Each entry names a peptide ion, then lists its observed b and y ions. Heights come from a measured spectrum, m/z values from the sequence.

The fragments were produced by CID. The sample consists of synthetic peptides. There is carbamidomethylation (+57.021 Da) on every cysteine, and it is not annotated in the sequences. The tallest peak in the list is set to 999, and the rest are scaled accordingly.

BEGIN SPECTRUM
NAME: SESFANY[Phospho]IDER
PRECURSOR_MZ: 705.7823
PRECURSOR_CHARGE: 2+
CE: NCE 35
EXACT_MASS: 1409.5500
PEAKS
(217.082 70) <b2>,(304.114 330) <b3>,(388.155 30) <y5^2>,(419.188 160) <y3>,(445.176 50) <y6^2>,(451.182 50) <b4>,(480.695 90) <y7^2>,(522.219 90) <b5>,
(532.273 350) <y4>,(597.745 999) <y9^2>,(636.262 80) <b6>,(662.266 380) <y10^2>,(775.302 330) <y5>,(879.292 120) <b7>,(889.345 749) <y6>,(960.382 779) <y7>,
(992.376 70) <b8>,(1107.403 460) <b9>,(1194.483 230) <y9>,(1236.446 50) <b10>
END SPECTRUM

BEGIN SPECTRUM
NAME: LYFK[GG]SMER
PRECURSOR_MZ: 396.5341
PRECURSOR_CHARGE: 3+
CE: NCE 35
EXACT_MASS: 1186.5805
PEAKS
(175.119 20) <y1>,(218.105 20) <y3^2>,(261.621 50) <y4^2>,(277.155 250) <b2>,(304.162 150) <y2>,(333.684 240) <b4^2>,(377.200 300) <b5^2>,(382.690 120) <y5^2>,
(424.223 40) <b3>,(435.202 100) <y3>,(442.720 40) <b6^2>,(456.224 999) <y6^2>,(522.234 220) <y4>,(537.755 330) <y7^2>,(666.361 20) <b4>
END SPECTRUM

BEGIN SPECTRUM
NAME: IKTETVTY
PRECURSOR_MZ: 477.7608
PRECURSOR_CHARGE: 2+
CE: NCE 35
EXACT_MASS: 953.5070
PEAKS
(182.081 569) <y1>,(242.186 210) <b2>,(283.129 869) <y2>,(343.234 20) <b3>,(382.197 80) <y3>,(387.224 210) <b7^2>,(483.245 50) <y4>,(573.324 110) <b5>,
(612.288 10) <y5>,(672.393 829) <b6>,(713.335 370) <y6>,(773.440 999) <b7>,(841.430 80) <y7>
END SPECTRUM

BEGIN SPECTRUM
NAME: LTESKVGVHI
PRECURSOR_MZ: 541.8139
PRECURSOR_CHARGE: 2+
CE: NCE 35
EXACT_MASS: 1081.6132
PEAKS
(215.139 140) <b2>,(269.161 150) <y2>,(326.711 20) <y6^2>,(344.182 30) <b3>,(368.229 30) <y3>,(370.227 30) <y7^2>,(407.737 20) <b8^2>,(425.251 380) <y4>,
(431.214 50) <b4>,(434.748 150) <y8^2>,(476.267 889) <b9^2>,(485.272 999) <y9^2>,(524.319 539) <y5>,(559.309 60) <b5>,(652.414 100) <y6>,(658.377 100) <b6>,
(715.398 30) <b7>,(739.446 330) <y7>,(814.467 140) <b8>,(868.489 370) <y8>,(951.526 40) <b9>,(969.536 40) <y9>
END SPECTRUM

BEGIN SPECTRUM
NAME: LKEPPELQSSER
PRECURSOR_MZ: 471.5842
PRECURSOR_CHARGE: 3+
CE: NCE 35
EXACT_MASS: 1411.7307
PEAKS
(175.119 60) <y1>,(186.118 10) <b3^2>,(239.616 20) <y4^2>,(242.186 410) <b2>,(283.171 30) <b5^2>,(304.162 260) <y2>,(347.692 170) <b6^2>,(360.188 310) <y6^2>,
(371.229 250) <b3>,(391.194 290) <y3>,(404.234 599) <b7^2>,(424.709 20) <y7^2>,(478.226 999) <y4>,(511.779 190) <b9^2>,(521.762 460) <y9^2>,(555.295 30) <b10^2>,
(565.334 70) <b5>,(586.283 549) <y10^2>,(606.284 639) <y5>,(619.817 60) <b11^2>,(650.331 140) <y11^2>,(694.377 340) <b6>,(719.368 100) <y6>,(807.461 200) <b7>,
(848.411 20) <y7>,(935.520 20) <b8>,(945.464 10) <y8>
END SPECTRUM

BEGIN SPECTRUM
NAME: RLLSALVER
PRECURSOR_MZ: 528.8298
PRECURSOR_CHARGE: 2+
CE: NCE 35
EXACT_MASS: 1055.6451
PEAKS
(175.119 340) <y1>,(270.192 30) <b2>,(304.162 30) <y2>,(383.277 30) <b3>,(403.230 40) <y3>,(470.309 40) <b4>,(516.314 40) <y4>,(541.346 110) <b5>,
(587.351 70) <y5>,(654.430 440) <b6>,(674.383 200) <y6>,(753.498 500) <b7>,(787.467 360) <y7>,(882.541 999) <b8>,(900.551 519) <y8>
END SPECTRUM

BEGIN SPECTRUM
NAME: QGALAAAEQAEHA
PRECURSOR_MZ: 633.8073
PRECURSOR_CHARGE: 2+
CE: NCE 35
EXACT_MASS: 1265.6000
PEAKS
(227.114 60) <y2>,(257.124 120) <b3>,(356.156 60) <y3>,(370.208 130) <b4>,(378.170 10) <y7^2>,(413.688 90) <y8^2>,(427.194 180) <y4>,(441.246 140) <b5>,
(449.207 30) <y9^2>,(505.749 50) <y10^2>,(512.283 190) <b6>,(541.267 170) <y11^2>,(555.252 220) <y5>,(569.778 140) <y12^2>,(583.320 240) <b7>,(589.283 999) <b12^2>,
(684.295 400) <y6>,(712.362 110) <b8>,(755.332 609) <y7>,(826.369 739) <y8>,(840.421 220) <b9>,(897.406 909) <y9>,(911.458 60) <b10>,(1010.490 80) <y10>,
(1040.501 110) <b11>,(1081.527 20) <y11>,(1138.549 20) <y12>
END SPECTRUM

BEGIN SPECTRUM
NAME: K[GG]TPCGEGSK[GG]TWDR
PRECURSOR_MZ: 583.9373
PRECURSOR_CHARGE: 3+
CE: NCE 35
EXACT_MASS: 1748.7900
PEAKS
(175.119 50) <y1>,(290.146 40) <y2>,(301.142 20) <b4^2>,(329.652 10) <b5^2>,(344.193 250) <b2>,(394.174 20) <b6^2>,(410.209 90) <y5^2>,(453.725 80) <y6^2>,
(466.201 20) <b8^2>,(476.225 120) <y3>,(482.236 200) <y7^2>,(546.757 90) <y8^2>,(575.268 300) <y9^2>,(577.273 220) <y4>,(601.276 20) <b4>,(637.793 90) <b10^2>,
(655.283 50) <y10^2>,(658.298 30) <b5>,(703.810 999) <y11^2>,(730.833 20) <b11^2>,(754.333 90) <y12^2>,(787.340 90) <b6>,(788.346 150) <b12^2>,(819.411 80) <y5>,
(844.362 40) <b7>,(906.443 30) <y6>,(931.394 40) <b8>,(963.464 60) <y7>
END SPECTRUM

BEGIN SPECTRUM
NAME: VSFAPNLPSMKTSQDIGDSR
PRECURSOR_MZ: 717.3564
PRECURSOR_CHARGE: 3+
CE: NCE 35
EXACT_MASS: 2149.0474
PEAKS
(262.151 50) <y2>,(334.176 40) <b3>,(377.178 30) <y3>,(405.213 80) <b4>,(434.199 20) <y4>,(547.283 20) <y5>,(637.334 10) <b12^2>,(662.310 30) <y6>,
(680.850 10) <b13^2>,(711.338 60) <y13^2>,(729.393 20) <b7>,(767.880 20) <y14^2>,(790.369 20) <y7>,(824.902 20) <y15^2>,(826.446 10) <b8>,(858.935 30) <b16^2>,
(873.428 999) <y16^2>,(908.947 190) <y17^2>,(944.959 80) <b18^2>,(978.449 10) <y9>,(982.481 300) <y18^2>,(1025.997 110) <y19^2>
END SPECTRUM

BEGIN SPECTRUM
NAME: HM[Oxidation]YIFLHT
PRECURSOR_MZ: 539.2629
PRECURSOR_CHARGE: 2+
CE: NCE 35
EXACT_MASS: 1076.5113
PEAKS
(257.124 83) <y2>,(285.102 100) <b2>,(370.208 33) <y3>,(448.165 133) <b3>,(470.733 166) <y7^2>,(479.734 999) <b7^2>,(517.277 183) <y4>,(561.249 50) <b4>,
(630.361 33) <y5>,(708.317 33) <b5>,(793.424 166) <y6>,(821.401 416) <b6>,(940.460 117) <y7>
END SPECTRUM

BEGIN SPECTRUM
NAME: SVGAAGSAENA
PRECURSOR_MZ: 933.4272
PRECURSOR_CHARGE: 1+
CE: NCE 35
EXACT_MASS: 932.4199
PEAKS
(333.140 20) <y3>,(386.203 80) <b5>,(491.210 120) <y5>,(530.257 140) <b7>,(548.231 629) <y6>,(601.294 120) <b8>,(619.268 430) <y7>,(690.305 140) <y8>,
(730.337 619) <b9>,(747.327 999) <y9>,(844.380 569) <b10>,(846.395 70) <y10>
END SPECTRUM